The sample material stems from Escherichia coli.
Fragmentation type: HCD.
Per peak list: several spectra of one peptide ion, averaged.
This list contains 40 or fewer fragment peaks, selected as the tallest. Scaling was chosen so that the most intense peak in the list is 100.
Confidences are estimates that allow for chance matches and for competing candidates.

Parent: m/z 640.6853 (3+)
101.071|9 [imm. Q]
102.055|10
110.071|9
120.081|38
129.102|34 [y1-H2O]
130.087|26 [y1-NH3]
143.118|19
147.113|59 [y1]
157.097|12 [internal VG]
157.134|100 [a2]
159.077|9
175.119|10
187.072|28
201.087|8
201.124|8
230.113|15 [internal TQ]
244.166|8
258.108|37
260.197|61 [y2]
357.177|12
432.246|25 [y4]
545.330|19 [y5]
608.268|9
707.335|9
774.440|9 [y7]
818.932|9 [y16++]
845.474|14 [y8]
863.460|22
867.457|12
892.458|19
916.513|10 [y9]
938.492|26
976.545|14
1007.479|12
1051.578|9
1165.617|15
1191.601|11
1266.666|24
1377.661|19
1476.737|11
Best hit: LAVGEALTNIAATQIGDIK + a sodium ion in place of a proton (+21.982 Da) (site open) (prob. 0.90)
Protein: Phosphoribosylformylglycinamidine synthase (purL, P15254)
Protein positions: 714-732